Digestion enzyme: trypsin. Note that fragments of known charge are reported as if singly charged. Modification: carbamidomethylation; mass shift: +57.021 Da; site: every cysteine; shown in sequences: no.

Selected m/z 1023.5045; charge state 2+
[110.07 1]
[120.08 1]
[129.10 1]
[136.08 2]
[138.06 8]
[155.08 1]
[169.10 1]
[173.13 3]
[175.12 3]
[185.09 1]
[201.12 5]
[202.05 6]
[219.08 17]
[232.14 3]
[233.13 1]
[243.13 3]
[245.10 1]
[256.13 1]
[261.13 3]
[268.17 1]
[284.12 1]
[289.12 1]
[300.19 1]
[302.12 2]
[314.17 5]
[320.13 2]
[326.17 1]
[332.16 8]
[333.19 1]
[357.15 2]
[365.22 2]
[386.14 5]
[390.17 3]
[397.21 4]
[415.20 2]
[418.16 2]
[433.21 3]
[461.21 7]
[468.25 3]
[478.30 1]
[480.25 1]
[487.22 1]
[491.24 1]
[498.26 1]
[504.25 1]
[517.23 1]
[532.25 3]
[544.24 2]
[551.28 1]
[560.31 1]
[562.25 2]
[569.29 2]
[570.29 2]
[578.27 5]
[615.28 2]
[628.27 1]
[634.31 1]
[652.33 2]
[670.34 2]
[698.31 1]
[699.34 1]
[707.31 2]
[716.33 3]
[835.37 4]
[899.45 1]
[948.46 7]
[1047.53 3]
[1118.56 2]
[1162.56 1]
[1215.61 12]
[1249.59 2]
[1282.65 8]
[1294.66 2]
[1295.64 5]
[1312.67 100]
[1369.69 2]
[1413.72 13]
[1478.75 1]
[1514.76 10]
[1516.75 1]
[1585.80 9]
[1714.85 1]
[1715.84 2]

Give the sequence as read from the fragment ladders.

The precursor m/z of 1023.5045 at charge 2+ translates to a neutral mass of 2044.994 Da.

Stepping through the y ions from the C-terminus, beginning from water plus a proton (19.018):
y1 175.12: +156.10 = R
y2 232.14: +57.02 = G
y4 491.24: +259.10 = a gap that may be C(+57.02) + V, or M + Q (this step gives no order)
y5 578.27: +87.03 = S
y6 707.31: +129.04 = E
y7 835.37: +128.06 = Q
y8 948.46: +113.09 = L/I
y9 1047.53: +99.07 = V
y10 1118.56: +71.03 = A
y11 1215.61: +97.05 = P
y12 1312.67: +97.06 = P
y13 1413.72: +101.05 = T
y14 1514.76: +101.04 = T
y15 1585.80: +71.04 = A
y16 1714.85: +129.05 = E
Gap between the last y ion and the whole peptide (MH+): 331.15 = a gap of unknown composition

b-ion series, N-terminus onward, starting at 1.007 (a proton):
b2 219.08: +218.07 = a gap that may be A + M(+15.99), or M + S (this step gives no order)
b3 332.16: +113.08 = L/I
b4 461.21: +129.05 = E
b5 532.25: +71.04 = A

The steps fix <gap 218.07>LEATTPPAVLQES<gap 259.10>GR, where a mass stands for residues that they leave open. L stands for leucine or isoleucine, which have the same mass.

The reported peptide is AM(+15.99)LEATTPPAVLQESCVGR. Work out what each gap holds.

218.07: AM(+15.99), 218.073 by calculation
259.10: C(+57.02)V, 259.099 by calculation
The whole peptide comes to 2044.992 Da, against 2044.994 measured.

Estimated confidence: secure
Assigned peaks: y(12)+ 1312.67, b(2)+ 219.08, y(13)+ 1413.72, y(11)+ 1215.61, y(14)+ 1514.76, y(15)+ 1585.80, b(3)+ 332.16, b(4)+ 461.21, y(8)+ 948.46, y(12)-NH3+ 1295.64, y(5)+ 578.27, LEA internal 314.17, y(7)+ 835.37, b(4)-CH4SO+ 397.21, M(+15.99)L internal 261.13, M(+15.99)LE internal 390.17, y(1)+ 175.12, LE internal 243.13, b(5)+ 532.25, y(9)+ 1047.53, a(4)+ 433.21, b(7)-H2O+ 716.33, b(5)-CH4SO+ 468.25, y(2)+ 232.14, PPAV internal 365.22, y(10)+ 1118.56, y(6)+ 707.31, b(6)-H2O+ 615.28, y(12)-H2O+ 1294.66, b(7)-CH4SO+ 670.34, y(16)+ iso1 1715.84, b(6)-CH4SO+ 569.29, PPAVL internal 478.30, b(3)-CH4SO+ 268.17, a(5)+ 504.25, M(+15.99)L-CO internal 233.13, b(2)-CH4SO+ 155.08, y(4)+ 491.24, y(16)+ 1714.85, PA internal 169.10